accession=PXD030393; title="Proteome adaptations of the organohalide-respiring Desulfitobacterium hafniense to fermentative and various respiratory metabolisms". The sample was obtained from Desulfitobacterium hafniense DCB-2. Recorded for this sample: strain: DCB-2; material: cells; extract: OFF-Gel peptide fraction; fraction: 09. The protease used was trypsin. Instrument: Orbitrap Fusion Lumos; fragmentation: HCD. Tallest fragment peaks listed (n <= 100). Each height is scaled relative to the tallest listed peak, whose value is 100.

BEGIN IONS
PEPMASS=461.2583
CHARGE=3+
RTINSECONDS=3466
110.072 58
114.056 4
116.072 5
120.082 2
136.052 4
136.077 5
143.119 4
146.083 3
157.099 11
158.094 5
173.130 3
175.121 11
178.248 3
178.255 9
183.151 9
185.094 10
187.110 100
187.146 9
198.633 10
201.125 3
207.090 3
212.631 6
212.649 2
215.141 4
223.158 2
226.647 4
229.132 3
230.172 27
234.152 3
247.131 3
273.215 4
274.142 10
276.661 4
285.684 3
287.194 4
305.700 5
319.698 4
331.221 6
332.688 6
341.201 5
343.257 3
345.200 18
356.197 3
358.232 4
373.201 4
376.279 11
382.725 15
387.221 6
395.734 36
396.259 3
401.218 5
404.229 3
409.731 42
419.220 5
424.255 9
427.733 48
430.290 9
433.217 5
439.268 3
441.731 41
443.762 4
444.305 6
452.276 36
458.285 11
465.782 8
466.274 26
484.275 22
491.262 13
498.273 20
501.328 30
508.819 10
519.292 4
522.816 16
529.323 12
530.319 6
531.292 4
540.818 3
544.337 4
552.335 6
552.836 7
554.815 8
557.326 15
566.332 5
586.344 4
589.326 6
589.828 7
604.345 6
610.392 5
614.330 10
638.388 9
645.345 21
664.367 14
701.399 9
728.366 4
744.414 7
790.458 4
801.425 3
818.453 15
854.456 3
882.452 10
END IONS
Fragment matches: 110.07 immonium H; 187.11 y2; 230.17 tag ion; 274.14 y3; 345.20 b1; 373.20 b4(2+); 433.22 b5-NH3(2+); 441.73 b5(2+); 484.28 b2-NH3; 498.27 b6(2+); 554.82 b7(2+); 589.33 b8-H2O(2+); 589.83 b8-H2O(2+) M+1; 728.37 b4-NH3; 818.45 b5-CH4SO; 854.46 a5; 882.45 b5
Candidate peptides:
#1 [+229.1629]-DRPM[+15.9949]HILSPA, probability 0.90
#2 [+229.1629]-DRP[+15.9949]MHILSPA, probability 0.10
Too few site-determining ions to place the modification firmly.
Mods: a TMT 6/10/11-plex tag on the N-terminus and oxidation on M4 | Calculated monoisotopic mass: 1380.7387 Da | Mass error: +10.4 ppm | Matched intensity: 34% | Backbone bonds with an ion: 6 of 9 | Protein match: 4Fe-4S ferredoxin-type domain-containing protein (Dhaf_2910, B8FYL0) | Protein's organism: Desulfitobacterium hafniense | Precursor neutral mass: 1380.753 Da | Specificity: one end was not made by the enzyme